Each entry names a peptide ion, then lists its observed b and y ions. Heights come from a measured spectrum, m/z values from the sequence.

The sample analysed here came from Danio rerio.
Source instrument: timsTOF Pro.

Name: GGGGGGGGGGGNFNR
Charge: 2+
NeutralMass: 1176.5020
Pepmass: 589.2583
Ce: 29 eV
mz_array: [229.093, 286.115, 289.162, 343.136, 400.158, 436.230, 457.179, 514.200, 550.273, 571.222, 607.295, 664.316, 721.338, 742.286, 778.359, 835.381, 892.402, 949.423, 1003.398, 1006.445, 1063.466]
intensity_array: [40, 55, 49, 84, 28, 100, 32, 47, 47, 14, 34, 26, 61, 11, 53, 49, 21, 26, 55, 22, 48]
label: ["b4", "b5", "y2", "b6", "b7", "y3", "b8", "b9", "y4", "b10", "y5", "y6", "y7", "b12", "y8", "y9", "y10", "y11", "b14", "y12", "y13"]

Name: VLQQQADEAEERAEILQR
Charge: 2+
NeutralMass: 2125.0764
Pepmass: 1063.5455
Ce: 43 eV
mz_array: [469.277, 529.346, 597.336, 658.388, 668.373, 783.400, 983.479, 1014.569, 1112.522, 1343.691]
intensity_array: [61, 47, 100, 53, 41, 45, 18, 18, 65, 22]
label: ["b4", "y4", "b5", "y5", "b6", "b7", "b9", "y8", "b10", "y11"]

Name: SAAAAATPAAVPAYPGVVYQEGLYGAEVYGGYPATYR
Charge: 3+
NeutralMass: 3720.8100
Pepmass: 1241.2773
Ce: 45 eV
mz_array: [301.151, 338.182, 372.188, 439.230, 443.225, 510.267, 544.273, 607.320, 641.325, 712.362, 770.383, 783.400, 827.405, 882.468, 884.426, 933.439, 1047.489, 1050.558, 1079.000, 1146.558, 1213.621, 1255.105, 1275.600, 1346.638]
intensity_array: [48, 30, 64, 44, 52, 55, 62, 53, 47, 35, 23, 68, 29, 29, 45, 12, 12, 16, 55, 26, 13, 100, 26, 13]
label: ["b4", "y2", "b5", "y3", "b6", "y4", "b7", "y5", "b8", "b9", "y6", "b10", "y7", "b11", "y8", "y17²⁺", "y9", "b13", "y19²⁺", "y10", "b14", "y23²⁺", "y11", "y12"]